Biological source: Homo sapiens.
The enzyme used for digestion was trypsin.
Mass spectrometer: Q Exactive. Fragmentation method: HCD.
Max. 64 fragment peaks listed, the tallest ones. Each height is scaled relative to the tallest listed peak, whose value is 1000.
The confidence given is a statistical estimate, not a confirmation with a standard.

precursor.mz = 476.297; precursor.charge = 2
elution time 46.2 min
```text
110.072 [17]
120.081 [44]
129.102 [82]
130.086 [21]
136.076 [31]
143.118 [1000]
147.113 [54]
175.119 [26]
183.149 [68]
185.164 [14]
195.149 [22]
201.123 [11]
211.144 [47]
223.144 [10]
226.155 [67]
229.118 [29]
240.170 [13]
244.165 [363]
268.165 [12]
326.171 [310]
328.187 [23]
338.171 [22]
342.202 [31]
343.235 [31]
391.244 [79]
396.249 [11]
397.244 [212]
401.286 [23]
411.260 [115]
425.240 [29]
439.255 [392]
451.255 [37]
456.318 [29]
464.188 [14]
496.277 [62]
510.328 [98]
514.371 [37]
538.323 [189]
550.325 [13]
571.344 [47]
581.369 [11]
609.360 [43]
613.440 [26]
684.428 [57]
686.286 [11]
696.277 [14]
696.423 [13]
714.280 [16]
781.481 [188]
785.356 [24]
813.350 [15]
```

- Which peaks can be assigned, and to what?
  y1 +K: 147.113
y2 +P: 244.165
y3 +V: 343.235
y4 +L: 456.318
y5 +D: 571.344
y6 +L: 684.428
y7 +P: 781.481
y7 2+: 391.244
b2 +[+57.0215]-IP: 268.165
b4 +LD: 496.277
b5 +L: 609.360
y1-H2O: 129.102
y1-NH3: 130.086
y2-H2O: 226.155
a1: 143.118
a2: 240.170
a5: 581.369
internal-PL-CO: 183.149
internal-LD-CO: 201.123
internal-PL: 211.144
internal-LD: 229.118
internal-PLD: 326.171
internal-DLV: 328.187
internal-LDL: 342.202
internal-DLVP: 425.240
internal-PLDL: 439.255
internal-PLDLV: 538.323

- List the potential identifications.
  [+57.0215]-IPLDLVPK (90%)

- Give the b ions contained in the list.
  b2, b4 and b5.

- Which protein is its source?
  Complement C5 (C5, P01031), residues 963 to 970.

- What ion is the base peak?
  m/z 143.118 represents a1, namely the first residue (I), charge 1+, minus CO.